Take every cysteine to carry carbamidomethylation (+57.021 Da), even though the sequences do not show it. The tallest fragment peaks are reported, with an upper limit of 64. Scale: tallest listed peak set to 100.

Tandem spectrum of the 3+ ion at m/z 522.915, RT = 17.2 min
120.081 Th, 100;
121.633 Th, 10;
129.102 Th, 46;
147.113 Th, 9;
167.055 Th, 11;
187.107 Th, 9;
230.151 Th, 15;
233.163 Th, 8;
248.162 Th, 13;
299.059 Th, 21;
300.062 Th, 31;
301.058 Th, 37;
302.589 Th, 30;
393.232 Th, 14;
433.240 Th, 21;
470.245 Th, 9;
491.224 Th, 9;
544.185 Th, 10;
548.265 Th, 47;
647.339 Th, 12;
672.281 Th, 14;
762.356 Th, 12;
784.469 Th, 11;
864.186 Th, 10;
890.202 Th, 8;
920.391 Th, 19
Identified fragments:
imm. F	120.081
y1-H2O	129.102
y1	147.113
y2-H2O	230.151
y2	248.162
y4	433.240
internal PDESD	544.185
y5	548.265
y6	647.339
y7	762.356
b8	920.391
Putative peptide: FTKPDESDVDANTK
Match probability: 0.90
Lower-ranked matches: -
Modified residues: none | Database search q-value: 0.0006 | Organism: Aspergillus brasiliensis | Residues whose order the peaks leave open: F1-S7, A11-N12

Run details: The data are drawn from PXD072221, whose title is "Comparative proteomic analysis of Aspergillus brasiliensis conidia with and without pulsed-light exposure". The sample is from Aspergillus brasiliensis CBS 101740. Sample details: strain: CBS 101740; material: conidia; treatment: untreated control; dose: 0 J/cm2. Proteins were cut into peptides with trypsin. Analysis was carried out on Q Exactive HF.